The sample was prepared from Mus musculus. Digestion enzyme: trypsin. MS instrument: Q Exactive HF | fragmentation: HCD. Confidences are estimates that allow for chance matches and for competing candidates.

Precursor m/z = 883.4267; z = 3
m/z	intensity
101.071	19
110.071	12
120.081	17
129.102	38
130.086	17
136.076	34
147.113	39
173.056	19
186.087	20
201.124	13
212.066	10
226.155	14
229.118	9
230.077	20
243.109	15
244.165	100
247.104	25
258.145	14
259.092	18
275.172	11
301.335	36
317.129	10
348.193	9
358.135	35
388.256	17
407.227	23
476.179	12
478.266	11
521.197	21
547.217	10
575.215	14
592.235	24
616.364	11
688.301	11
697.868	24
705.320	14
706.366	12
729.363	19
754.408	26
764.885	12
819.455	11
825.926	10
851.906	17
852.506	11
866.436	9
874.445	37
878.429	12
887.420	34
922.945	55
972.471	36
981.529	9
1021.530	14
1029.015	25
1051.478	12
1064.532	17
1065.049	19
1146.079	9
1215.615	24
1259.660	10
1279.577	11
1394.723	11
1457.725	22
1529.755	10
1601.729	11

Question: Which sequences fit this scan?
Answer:
- DGGQYALVAACAAGGQGHAMIVEAYPK, secure, 99%

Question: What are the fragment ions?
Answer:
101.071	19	imm(Q)
110.071	12	imm(H)
120.081	17	unknown
129.102	38	y1-H2O
130.086	17	y1-NH3
136.076	34	imm(Y)
147.113	39	y1
173.056	19	b2
186.087	20	internal GQ
201.124	13	internal VE-CO
212.066	10	b3-H2O
226.155	14	y2-H2O
229.118	9	internal VE
230.077	20	b3
243.109	15	internal GGQ
244.165	100	y2
247.104	25	unknown
258.145	14	unknown
259.092	18	unknown
275.172	11	unknown
301.335	36	unknown
317.129	10	internal AACA
348.193	9	internal YAL
358.135	35	b4
388.256	17	unknown
407.227	23	y3
476.179	12	unknown
478.266	11	y4
521.197	21	b5
547.217	10	unknown
575.215	14	b6-NH3
592.235	24	b6
616.364	11	unknown
688.301	11	b7-NH3
697.868	24	unknown
705.320	14	b7
706.366	12	y6
729.363	19	y14++
754.408	26	unknown
764.885	12	y15++
819.455	11	y7
825.926	10	unknown
851.906	17	y17++
852.506	11	unknown
866.436	9	unknown
874.445	37	unknown
878.429	12	y18-H2O++
887.420	34	y18++
922.945	55	y19++
972.471	36	y20++
981.529	9	unknown
1021.530	14	y9
1029.015	25	y21++
1051.478	12	unknown
1064.532	17	y22++
1065.049	19	unknown
1146.079	9	y23++
1215.615	24	y11
1259.660	10	unknown
1279.577	11	unknown
1394.723	11	unknown
1457.725	22	y14
1529.755	10	unknown
1601.729	11	unknown

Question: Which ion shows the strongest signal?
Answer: The ion y2 accounts for m/z 244.165: the last 2 residues (PK), charge 1+.

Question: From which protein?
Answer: Trifunctional enzyme subunit beta, mitochondrial (Hadhb, Q99JY0), residues 449 to 475.